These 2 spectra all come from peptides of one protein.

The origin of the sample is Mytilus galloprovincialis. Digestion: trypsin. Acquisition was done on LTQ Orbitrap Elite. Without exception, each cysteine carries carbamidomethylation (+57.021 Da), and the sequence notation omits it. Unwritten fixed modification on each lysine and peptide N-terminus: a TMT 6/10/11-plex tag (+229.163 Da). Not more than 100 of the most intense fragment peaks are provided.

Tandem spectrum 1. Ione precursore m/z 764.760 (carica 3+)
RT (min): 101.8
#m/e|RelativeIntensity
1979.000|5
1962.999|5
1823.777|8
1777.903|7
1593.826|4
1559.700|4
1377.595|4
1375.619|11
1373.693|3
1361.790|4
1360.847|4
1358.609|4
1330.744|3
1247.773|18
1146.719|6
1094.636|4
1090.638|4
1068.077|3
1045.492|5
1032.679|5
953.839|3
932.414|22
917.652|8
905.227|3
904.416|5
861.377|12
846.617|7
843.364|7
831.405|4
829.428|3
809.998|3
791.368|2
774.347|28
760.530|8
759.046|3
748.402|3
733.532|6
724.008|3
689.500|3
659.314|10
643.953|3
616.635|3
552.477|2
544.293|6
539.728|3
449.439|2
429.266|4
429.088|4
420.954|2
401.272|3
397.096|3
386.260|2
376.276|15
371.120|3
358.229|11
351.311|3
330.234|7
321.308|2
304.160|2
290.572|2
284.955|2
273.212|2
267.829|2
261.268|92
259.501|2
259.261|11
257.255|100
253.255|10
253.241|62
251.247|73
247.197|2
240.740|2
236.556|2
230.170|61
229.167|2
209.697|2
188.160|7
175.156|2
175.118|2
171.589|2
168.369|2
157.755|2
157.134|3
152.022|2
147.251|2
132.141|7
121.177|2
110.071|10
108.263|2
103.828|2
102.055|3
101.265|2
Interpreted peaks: 230.170 is cleaved tag; 774.347 is b5+; 932.414 is b7+; 1247.773 is y7+; 376.276 is y1+; 861.377 is b6+; 1375.619 is b11+; 358.229 is b1+; 659.314 is b4+; 917.652 is y4+; 843.364 is b6-H2O+; 846.617 is y3+; 330.234 is a1+; 544.293 is b3+; 733.532 is y2+; 1146.719 is y6+; 1045.492 is b8+; 1032.679 is y5+; 904.416 is a7+; 429.266 is b2+; 1360.847 is y8+; 401.272 is a2+
Potential peptides:
  QADDDSALTNDALKK, probability 99%

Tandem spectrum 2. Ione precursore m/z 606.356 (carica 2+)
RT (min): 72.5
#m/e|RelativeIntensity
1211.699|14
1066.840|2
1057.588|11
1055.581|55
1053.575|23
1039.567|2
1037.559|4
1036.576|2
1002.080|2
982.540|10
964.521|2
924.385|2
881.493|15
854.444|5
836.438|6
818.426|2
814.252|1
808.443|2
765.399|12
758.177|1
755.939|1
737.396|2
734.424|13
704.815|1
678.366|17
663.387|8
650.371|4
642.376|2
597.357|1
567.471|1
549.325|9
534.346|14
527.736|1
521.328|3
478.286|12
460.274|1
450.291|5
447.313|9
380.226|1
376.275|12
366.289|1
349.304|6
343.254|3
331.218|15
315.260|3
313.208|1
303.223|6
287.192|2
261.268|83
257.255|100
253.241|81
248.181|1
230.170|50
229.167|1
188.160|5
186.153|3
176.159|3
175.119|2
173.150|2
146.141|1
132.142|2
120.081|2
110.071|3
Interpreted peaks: 230.170 is cleaved tag; 678.366 is b4+; 331.218 is b1+; 881.493 is y6+; 534.346 is y3+; 1211.699 is p+; 734.424 is y5+; 376.275 is y1+; 765.399 is b5+; 478.286 is b2+; 549.325 is b3+; 447.313 is y2+; 663.387 is y4+; 836.438 is b6+; 303.223 is a1+; 450.291 is a2+; 650.371 is a4+; 521.328 is a3+; 120.081 is imm F; 808.443 is a6+; 818.426 is b6-H2O+; 460.274 is b2-H2O+
Potential peptides:
  TFAESAK, probability 99%

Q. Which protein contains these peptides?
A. Laminin, gamma 1 (MGAL_10B079776, A0A8B6GPC6).